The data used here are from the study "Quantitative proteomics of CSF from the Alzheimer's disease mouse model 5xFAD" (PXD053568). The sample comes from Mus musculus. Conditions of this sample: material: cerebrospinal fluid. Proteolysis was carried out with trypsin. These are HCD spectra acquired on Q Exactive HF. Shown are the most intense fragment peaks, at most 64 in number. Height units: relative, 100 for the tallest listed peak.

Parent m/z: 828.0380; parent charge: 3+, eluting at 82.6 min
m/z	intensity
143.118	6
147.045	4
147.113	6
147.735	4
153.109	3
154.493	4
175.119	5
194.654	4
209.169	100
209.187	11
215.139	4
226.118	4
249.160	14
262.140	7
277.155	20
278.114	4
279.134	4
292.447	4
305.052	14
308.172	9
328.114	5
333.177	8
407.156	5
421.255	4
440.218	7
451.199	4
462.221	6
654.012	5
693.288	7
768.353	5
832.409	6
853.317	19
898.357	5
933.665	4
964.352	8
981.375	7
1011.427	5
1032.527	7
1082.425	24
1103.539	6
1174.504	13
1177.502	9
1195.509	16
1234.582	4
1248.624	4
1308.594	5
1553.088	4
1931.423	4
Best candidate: LYYAEQYNEILTQC(+57.02)C(+57.02)AEADK
Confidence in the match: 99%
Theoretical neutral mass: 2481.0828 Da | Explained intensity: 44% | Backbone bonds with an ion: 13 of 19 | Taxon: Mus musculus | Termini: one end was not made by the enzyme | Order not shown by the fragments: L1-Y2, A4-Q6, Y7-E9, C15-A16
Explained peaks: 147.113: y1, 262.140: y2, 333.177: y3, 462.221: y4, 693.288: y6, 853.317: y7, 981.375: y8, 1082.425: y9, 1195.509: y10, 1308.594: y11, 277.155: b2, 440.218: b3, 768.353: b6, 1174.504: b9, 964.352: y8-NH3, 1177.502: y10-H2O, 249.160: a2, 215.139: int(LT), 278.114: int(YN), 407.156: int(YNE)